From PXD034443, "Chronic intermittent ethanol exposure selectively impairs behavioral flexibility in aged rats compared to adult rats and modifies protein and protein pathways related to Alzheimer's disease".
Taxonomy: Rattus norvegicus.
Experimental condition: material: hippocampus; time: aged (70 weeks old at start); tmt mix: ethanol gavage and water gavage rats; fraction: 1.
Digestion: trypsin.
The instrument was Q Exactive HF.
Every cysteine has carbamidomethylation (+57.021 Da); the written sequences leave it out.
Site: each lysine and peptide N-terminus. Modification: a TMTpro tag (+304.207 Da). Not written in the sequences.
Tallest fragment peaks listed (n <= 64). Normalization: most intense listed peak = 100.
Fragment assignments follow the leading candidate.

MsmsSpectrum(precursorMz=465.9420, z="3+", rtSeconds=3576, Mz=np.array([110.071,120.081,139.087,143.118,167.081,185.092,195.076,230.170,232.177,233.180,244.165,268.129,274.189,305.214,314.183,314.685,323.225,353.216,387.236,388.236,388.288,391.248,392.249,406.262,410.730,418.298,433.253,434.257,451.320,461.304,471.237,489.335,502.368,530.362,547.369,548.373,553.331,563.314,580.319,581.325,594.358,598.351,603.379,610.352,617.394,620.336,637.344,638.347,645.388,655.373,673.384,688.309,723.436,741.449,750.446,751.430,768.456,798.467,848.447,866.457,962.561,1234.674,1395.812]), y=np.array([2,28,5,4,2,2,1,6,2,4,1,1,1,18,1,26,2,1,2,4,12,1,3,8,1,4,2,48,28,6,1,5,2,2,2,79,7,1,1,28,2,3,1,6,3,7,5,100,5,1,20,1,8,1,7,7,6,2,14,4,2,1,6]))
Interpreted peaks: 451.320: y1; 548.373: y2; 645.388: y3; 962.561: y6; 434.257: b1; 581.325: b2; 638.347: b3; 751.430: b4; 848.447: b5; 530.362: y2-H2O; 314.685: y3-NH3^2+; 741.449: y4-NH3; 798.467: y5-NH3; 563.314: b2-H2O; 620.336: b3-H2O; 406.262: a1; 553.331: a2; 610.352: a3; 723.436: a4; 1395.812: parent; 167.081: D(-h2o)P-CO internal; 195.076: D(-h2o)P internal; 268.129: GID(-h2o) internal; 120.081: imm F; 305.214: intact tag
Candidate: EFGID(-h2o)PK, probable
PTMs: dehydration on D5
Chemical formula: C53[13C]14H104N10[15N]4O17
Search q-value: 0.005
Protein's organism: Rattus norvegicus
Precursor neutral mass: 1394.804 Da